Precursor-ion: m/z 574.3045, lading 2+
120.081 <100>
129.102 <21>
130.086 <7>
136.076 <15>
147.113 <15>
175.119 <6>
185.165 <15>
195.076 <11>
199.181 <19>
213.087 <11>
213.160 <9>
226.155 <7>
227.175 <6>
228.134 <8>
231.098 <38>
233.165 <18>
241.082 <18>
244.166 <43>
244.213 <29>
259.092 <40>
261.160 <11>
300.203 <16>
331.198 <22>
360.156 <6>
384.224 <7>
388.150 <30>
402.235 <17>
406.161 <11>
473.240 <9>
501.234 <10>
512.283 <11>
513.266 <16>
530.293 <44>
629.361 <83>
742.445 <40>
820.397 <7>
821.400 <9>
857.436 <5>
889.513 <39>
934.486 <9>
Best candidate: EEFLVQASPK
Assignment confidence: very high
Other contenders: nothing close
Mods: none | Molecular formula: C52H82N12O17 | Precursor mass error: +2.1 ppm | Explained intensity: 81% | Cleavages seen: 8 of 9 | Protein: Small GTPase Rab7A (EHI_192810, A0A8U0WPK6) | Species: Entamoeba histolytica | Observed mass: 1146.594 Da | Order not shown by the fragments: none
What each peak is:
immonium F	120.081
y1-H2O	129.102
y1-NH3	130.086
y1	147.113
internal-LV-CO	185.165
internal-LV	213.160
y2-H2O	226.155
internal-VQ	228.134
a2	231.098
internal-FL-CO	233.165
b2-H2O	241.082
y2	244.166
b2	259.092
internal-FL	261.160
y3	331.198
y4-H2O	384.224
b3-H2O	388.150
y4	402.235
b3	406.161
b4-H2O	501.234
y5-H2O	512.283
y5-NH3	513.266
y5	530.293
y6	629.361
y7	742.445
y8	889.513

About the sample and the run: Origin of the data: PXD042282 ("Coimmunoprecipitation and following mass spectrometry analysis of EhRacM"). This sample is of Entamoeba histolytica HM-1:IMSS origin. Conditions of this sample: strain: HM-1:IMSS; material: trophozoites; genotype: empty vector (pEhEx-HA mock); treatment: DSP crosslinking; medium: BIS medium; extract: anti-HA co-immunoprecipitation eluate. Digestion was done with trypsin. The instrument used was Orbitrap Fusion Lumos.